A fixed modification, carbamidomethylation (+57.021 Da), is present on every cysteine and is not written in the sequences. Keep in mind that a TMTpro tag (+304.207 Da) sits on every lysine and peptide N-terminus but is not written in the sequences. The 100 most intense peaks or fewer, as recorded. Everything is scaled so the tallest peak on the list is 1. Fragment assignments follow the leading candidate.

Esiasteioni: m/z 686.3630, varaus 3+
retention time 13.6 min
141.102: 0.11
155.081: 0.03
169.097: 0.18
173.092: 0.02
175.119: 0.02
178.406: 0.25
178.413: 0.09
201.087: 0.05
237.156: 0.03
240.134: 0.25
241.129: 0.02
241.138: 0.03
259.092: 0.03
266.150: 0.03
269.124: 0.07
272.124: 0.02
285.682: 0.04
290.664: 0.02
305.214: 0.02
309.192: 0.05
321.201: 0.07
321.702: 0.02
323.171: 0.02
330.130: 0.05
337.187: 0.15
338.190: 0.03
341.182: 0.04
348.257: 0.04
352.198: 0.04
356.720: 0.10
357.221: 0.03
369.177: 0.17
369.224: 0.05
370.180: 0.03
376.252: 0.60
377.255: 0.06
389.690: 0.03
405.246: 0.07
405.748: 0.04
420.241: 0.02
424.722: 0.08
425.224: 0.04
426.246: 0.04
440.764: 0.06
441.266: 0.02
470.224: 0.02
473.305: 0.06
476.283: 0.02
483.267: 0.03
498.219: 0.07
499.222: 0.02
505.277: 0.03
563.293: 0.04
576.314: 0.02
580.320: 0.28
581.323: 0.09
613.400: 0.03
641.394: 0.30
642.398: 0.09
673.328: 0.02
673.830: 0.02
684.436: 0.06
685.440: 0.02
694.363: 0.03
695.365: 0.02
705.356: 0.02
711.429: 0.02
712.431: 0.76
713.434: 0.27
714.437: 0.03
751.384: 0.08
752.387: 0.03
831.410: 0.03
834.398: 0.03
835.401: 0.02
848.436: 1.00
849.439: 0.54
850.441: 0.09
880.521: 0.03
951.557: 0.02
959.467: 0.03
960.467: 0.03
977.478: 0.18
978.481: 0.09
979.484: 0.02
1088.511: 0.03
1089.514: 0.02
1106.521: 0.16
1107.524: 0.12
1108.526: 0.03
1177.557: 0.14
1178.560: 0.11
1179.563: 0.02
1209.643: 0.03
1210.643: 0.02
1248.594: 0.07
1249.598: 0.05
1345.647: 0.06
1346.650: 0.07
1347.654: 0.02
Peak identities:
y9: 848.436
b5: 712.431
b1: 376.252
y9 iso1: 849.439
b4: 641.394
y6: 580.320
b5 iso1: 713.434
int PAA: 240.134
int PA: 169.097
y10: 977.478
int PAAE: 369.177
y11: 1106.521
int PPAA: 337.187
y12: 1177.557
y11 iso1: 1107.524
int PA-CO: 141.102
y12 iso1: 1178.560
y6 iso1: 581.323
y10 iso1: 978.481
y9 iso2: 850.441
b4 iso1: 642.398
y9++: 424.722
y8: 751.384
y14 iso1: 1346.650
int PGN: 269.124
y13: 1248.594
int PAAEE: 498.219
y14: 1345.647
a5: 684.436
b1 iso1: 377.255
b2: 473.305
int AE: 201.087
y13 iso1: 1249.598
y3: 369.224
int AEE: 330.130
y9++ iso1: 425.224
y3-NH3: 352.198
a1: 348.257
y6-NH3: 563.293
y4: 426.246
y10-H2O: 959.467
b7: 880.521
y9-NH3: 831.410
y7: 694.363
y8 iso1: 752.387
int PAAE iso1: 370.180
int PPA: 266.150
b5 iso2: 714.437
a4: 613.400
int PG: 155.081
int PPAAPA: 505.277
int EE: 259.092
y11-H2O: 1088.511
b10: 1209.643
y5: 483.267
int PAA iso1: 241.138
int PPAA iso1: 338.190
y11 iso2: 1108.526
y10-H2O iso1: 960.467
int PAAEE iso1: 499.222
y6++: 290.664
b10 iso1: 1210.643
y10 iso2: 979.484
int AE-CO: 173.092
y14++: 673.328
b8: 951.557
y12 iso2: 1179.563
y11-H2O iso1: 1089.514
y14++ iso1: 673.830
a5 iso1: 685.440
y14 iso2: 1347.654
y7 iso1: 695.365
intact tag: 305.214
int AAE: 272.124
y1: 175.119
Interpretation: APPAAPAAEEPGNPGGPPR
Confidence in the match: firm, 99%
Calculated monoisotopic mass: 2056.0662 Da
Precursor mass error: +0.5 ppm
Matched intensity: 87%
Bonds covered: 16 of 18
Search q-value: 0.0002
Measured neutral mass: 2056.067 Da
Residues the ladder does not order: P3-A4

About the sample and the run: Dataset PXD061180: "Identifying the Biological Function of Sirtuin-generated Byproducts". Derived from Homo sapiens. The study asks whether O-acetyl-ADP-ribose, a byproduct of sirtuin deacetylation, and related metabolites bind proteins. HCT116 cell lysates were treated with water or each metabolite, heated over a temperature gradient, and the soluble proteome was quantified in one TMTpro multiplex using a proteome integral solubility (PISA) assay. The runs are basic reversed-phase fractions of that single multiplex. Recorded for this sample: strain: HCT116; material: cell lysate; extract: soluble fraction after 48-58 °C heat gradient; multiplexed treatments: water control, O-acetyl-ADP-ribose, ADP-ribose, nicotinamide, NAD, AMP (1 mM each). For digestion, trypsin was used. Precursors were fragmented using HCD; instrument: Orbitrap Fusion Lumos.